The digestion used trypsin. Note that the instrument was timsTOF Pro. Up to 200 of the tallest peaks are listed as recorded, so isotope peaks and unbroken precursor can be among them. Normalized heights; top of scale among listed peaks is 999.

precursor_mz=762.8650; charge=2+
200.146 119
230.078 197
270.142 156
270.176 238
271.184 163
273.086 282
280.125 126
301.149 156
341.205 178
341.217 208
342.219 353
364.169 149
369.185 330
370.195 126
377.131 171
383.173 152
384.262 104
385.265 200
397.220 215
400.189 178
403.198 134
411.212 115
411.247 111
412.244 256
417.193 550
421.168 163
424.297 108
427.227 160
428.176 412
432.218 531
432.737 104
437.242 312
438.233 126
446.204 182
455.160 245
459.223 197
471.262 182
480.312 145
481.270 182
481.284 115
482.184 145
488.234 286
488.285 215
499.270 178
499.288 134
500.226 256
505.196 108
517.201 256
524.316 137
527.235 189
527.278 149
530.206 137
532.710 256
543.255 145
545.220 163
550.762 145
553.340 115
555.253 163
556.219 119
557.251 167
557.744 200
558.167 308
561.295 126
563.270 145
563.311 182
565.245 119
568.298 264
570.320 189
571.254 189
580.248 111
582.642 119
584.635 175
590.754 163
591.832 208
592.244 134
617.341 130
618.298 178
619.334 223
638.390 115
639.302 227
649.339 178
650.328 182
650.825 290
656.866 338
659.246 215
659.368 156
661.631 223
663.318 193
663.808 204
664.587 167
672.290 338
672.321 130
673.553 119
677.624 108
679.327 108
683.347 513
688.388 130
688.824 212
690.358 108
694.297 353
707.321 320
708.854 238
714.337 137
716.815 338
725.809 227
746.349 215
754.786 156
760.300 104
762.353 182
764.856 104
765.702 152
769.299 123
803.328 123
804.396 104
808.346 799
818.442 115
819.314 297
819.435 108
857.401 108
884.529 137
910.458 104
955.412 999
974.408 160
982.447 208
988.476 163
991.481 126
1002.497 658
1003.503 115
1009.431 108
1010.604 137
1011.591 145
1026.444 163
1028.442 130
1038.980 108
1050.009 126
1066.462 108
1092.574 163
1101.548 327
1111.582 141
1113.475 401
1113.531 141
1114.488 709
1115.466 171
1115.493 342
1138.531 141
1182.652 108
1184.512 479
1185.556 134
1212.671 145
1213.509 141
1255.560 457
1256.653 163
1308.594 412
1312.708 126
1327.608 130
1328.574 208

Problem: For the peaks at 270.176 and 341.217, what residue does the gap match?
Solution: Measured gap 71.041 versus residue mass 71.037: a match to alanine (A).

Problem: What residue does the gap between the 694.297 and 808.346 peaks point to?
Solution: With a residue mass of 114.043, asparagine (N) matches the gap of 114.049.

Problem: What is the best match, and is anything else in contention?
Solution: {"VVAAASAFNMMQER": "99%"}

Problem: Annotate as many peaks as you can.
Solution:
ion	m/z
y7	955.412
y6	808.346
y3	432.218
y10	1184.512
y11	1255.560
y12-18	1308.594
y9	1113.475
y5	694.297
b3	270.176
b4	341.217
y12^2+	663.808
b7	570.320
b6-18	481.270
internal NMM	377.131
y9^2+	557.251
y8	1026.444
internal AAAS	301.149
y4	563.270
b6	499.288
y8-17	1009.431